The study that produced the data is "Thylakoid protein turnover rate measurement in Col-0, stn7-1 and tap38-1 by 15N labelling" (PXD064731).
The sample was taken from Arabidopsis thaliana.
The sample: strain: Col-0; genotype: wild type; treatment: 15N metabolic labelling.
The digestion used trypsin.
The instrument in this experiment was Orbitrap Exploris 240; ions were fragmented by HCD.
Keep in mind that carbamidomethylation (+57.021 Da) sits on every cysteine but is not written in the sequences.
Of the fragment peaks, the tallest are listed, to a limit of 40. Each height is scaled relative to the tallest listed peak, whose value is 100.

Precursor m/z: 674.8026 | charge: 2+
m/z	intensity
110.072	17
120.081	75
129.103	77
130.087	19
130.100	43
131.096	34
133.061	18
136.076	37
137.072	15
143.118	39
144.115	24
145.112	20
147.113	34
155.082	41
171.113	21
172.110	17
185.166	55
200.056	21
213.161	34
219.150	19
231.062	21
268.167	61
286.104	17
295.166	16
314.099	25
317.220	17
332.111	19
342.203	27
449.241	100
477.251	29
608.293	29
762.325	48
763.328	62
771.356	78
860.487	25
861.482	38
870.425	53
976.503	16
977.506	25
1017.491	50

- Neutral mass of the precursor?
  1347.591 Da. Working: subtract the proton mass 1.00728 from the m/z, then multiply by 2.

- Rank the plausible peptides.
  DN(+0.98)TFVYMCGLK
Reliability: very high

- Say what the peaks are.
  y1 147.113, y3 317.220, y4 477.251, y5 608.293, y6 771.356, y7 870.425, y8 1017.491, b2 231.062, b3 332.111, y1-H2O 129.103, y1-NH3 130.087, b3-H2O 314.099, imm F 120.081, imm Y 136.076

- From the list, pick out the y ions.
  y1, y3, y4, y5, y6, y7 and y8.